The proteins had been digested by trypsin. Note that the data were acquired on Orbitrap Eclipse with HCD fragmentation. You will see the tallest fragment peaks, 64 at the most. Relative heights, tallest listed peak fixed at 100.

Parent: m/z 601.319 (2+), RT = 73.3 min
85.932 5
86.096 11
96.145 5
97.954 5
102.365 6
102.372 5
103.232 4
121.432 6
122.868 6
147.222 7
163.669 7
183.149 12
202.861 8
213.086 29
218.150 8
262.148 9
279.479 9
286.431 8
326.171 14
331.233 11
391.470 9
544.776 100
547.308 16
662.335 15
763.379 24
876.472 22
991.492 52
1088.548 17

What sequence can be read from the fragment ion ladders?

The precursor ion at m/z 601.319 carries charge 2+, so its neutral mass is 1200.623 Da.

y ions in order from the C-terminus, measured from water plus a proton (19.018):
y2 218.150: +199.132 = maybe A + K; order not shown
y3 331.233: +113.083 = L/I
y5 547.308: +216.075 = maybe C + L/I, or D + T, or E + S; order not shown
y6 662.335: +115.027 = D
y7 763.379: +101.044 = T
y8 876.472: +113.093 = L/I
y9 991.492: +115.020 = D
y10 1088.548: +97.056 = P
Gap from the last y ion to MH+: 113.08 = L/I

Together the steps give LPDLTD[216.075 Da]L[199.132 Da], with each open stretch written as its mass. Each L may be isoleucine.

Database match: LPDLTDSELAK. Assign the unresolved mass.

SE accounts for the 216.075 gap (calc. 216.075).
AK accounts for the 199.132 gap (calc. 199.132).
Peptide mass: 1200.624 Da (calculated).

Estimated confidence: firm
Marked peaks: 218.150 [y2+], 331.233 [y3+], 547.308 [y5+], 662.335 [y6+], 763.379 [y7+], 876.472 [y8+], 991.492 [y9+], 1088.548 [y10+], 544.776 [y10++], 326.171 [b3+], 183.149 [a2+], 213.086 [int(PD)], 86.096 [immonium L/I]